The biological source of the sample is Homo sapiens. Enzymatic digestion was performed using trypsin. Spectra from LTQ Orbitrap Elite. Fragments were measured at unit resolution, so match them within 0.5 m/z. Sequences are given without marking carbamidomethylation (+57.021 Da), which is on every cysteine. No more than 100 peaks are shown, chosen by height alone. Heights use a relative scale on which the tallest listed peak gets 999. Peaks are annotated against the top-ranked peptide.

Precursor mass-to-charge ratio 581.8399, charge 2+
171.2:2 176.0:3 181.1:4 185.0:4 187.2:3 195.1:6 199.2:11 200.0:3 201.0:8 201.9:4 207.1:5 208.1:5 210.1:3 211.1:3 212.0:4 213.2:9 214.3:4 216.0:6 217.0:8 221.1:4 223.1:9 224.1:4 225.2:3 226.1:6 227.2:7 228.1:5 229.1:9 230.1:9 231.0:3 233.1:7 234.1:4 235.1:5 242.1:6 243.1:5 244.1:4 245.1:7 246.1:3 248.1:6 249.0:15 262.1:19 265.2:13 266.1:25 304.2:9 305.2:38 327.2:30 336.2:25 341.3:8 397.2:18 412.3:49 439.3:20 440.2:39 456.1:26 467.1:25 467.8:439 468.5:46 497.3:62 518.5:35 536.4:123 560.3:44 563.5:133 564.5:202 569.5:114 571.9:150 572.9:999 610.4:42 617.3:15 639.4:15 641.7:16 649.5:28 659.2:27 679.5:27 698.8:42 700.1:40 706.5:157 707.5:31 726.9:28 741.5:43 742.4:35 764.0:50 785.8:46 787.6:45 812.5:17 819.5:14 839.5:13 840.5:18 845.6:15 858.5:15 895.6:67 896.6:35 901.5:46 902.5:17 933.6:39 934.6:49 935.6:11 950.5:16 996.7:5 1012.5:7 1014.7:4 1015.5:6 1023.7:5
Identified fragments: 327.2 -> b4-NH3 | 336.2 -> y4 | 439.3 -> b5-H2O | 440.2 -> b5-NH3 | 467.8 -> y11 2+ | 497.3 -> b6-NH3 | 536.4 -> y6 | 572.9 -> parent-H2O 2+ | 610.4 -> b7-NH3 | 649.5 -> y7 | 706.5 -> y8 | 707.5 -> y8 13C | 933.6 -> y11
Leading candidate: QTGGLGISIAGGK[Label:2H(4)], 0.99
PTMs: a SILAC label on K13
Molecular formula: C49H83[2H]4N15O17
Cleavages seen: 5 of 12
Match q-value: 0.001
Protein match: Protein scribble homolog (SCRIB, Q14160)
Position in protein: 734-746
Protein's organism: Homo sapiens
Observed mass: 1161.665 Da
Order not shown by the fragments: Q1-T2, G3-L5, S8-I9, A10-K13